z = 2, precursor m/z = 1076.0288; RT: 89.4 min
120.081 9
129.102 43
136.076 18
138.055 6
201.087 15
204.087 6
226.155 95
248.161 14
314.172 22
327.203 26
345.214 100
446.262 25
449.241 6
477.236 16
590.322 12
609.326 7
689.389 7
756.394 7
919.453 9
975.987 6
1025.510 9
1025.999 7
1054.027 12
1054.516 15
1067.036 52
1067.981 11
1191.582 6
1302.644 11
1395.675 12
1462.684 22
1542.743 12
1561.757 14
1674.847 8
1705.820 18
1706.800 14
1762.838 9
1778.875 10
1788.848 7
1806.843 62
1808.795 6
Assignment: EALYLVC(cam)GERGFFYTPKT
Match confidence: very strong
Molecular formula: C100H147N23O28S; Matched intensity: 81%; Bond coverage: 12 of 17; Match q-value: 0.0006; Neutral mass: 2150.043 Da; Residues the ladder does not order: E1-A2, G8-R10, G11-F12, K17-T18
Peak identities:
345.214: y3
226.155: internal PK
1806.843: b15
1067.036: parent-H2O^2+
327.203: y3-H2O
446.262: y4
314.172: b3
1462.684: y12
136.076: imm Y
1705.820: b14
477.236: b4
201.087: b2
1561.757: y13
248.161: y2
1395.675: b12
590.322: b5
1542.743: b13
1302.644: y11
120.081: imm F
919.453: y15^2+
1674.847: y14
609.326: y5
1788.848: b15-H2O
756.394: y6
689.389: b6
1191.582: b10
449.241: a4
975.987: y16^2+

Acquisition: Species of origin: Homo sapiens. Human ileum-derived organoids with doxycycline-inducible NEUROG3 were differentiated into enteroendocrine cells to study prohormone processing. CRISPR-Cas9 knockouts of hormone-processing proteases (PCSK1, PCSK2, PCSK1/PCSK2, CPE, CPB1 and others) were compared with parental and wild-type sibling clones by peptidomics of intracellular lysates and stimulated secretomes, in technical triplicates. Sample conditions: genotype: CPE knockout. The peptides went into the measurement without being digested by a protease. Acquired on Orbitrap Exploris 480.